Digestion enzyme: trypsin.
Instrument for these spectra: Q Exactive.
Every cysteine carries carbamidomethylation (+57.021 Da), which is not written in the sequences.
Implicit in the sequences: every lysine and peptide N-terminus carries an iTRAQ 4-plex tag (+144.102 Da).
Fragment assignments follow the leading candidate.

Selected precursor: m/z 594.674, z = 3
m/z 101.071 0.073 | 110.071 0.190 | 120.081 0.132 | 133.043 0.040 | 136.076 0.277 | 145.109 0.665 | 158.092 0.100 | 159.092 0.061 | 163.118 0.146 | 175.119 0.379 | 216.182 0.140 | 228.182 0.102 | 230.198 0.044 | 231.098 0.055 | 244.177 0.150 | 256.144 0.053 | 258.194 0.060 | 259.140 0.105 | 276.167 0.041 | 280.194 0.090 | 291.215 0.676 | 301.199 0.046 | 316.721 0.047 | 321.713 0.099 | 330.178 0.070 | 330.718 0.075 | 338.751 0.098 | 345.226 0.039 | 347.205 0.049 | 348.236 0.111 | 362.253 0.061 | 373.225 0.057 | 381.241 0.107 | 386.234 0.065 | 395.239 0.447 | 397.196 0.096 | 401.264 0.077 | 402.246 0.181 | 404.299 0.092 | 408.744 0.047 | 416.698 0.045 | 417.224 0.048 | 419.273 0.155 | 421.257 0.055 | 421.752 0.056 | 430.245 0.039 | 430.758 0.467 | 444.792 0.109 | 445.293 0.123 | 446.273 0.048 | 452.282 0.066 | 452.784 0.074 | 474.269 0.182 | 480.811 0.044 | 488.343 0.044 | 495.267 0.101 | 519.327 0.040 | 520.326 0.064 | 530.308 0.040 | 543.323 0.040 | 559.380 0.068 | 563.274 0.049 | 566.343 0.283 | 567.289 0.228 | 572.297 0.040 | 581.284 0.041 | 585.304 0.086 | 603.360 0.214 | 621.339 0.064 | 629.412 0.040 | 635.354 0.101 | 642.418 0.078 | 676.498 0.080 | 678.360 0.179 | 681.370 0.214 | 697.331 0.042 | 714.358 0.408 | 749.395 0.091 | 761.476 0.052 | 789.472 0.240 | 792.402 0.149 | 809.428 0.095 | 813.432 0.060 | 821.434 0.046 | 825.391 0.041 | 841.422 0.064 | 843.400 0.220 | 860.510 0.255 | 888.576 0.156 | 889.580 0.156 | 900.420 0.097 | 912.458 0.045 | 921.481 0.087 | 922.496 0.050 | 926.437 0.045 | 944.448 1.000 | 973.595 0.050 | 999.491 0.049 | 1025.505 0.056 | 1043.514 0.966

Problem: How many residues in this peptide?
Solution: Number of residues: 12.

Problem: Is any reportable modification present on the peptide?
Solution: None.

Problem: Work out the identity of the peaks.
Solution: 291.215 (y1 +K), 419.273 (y2 +Q), 566.343 (y3 +F), 681.370 (y4 +D), 809.428 (y5 +Q), 488.343 (b2 +KA), 559.380 (b3 +A), 280.194 (b3++), 330.718 (b4++ +T), 789.472 (b5 +E), 395.239 (b5++), 860.510 (b6 +A), 430.758 (b6++), 973.595 (b7 +L), 401.264 (y2-H2O), 402.246 (y2-NH3), 792.402 (y5-NH3), 642.418 (b4-H2O), 321.713 (b4-H2O++), 386.234 (b5-H2O++), 421.752 (b6-H2O++), 761.476 (a5), 101.071 (immonium Q), 120.081 (immonium F), 145.109 (tag ion)

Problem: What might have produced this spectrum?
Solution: KAATEALQDFQK
Match probability: 99%

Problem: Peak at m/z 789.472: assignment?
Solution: You are looking at b5 at m/z 789.472, which corresponds to the first 5 residues (KAATE), charge 1+.

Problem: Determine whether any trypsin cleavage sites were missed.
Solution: Yes; the enzyme missed 1, after K1.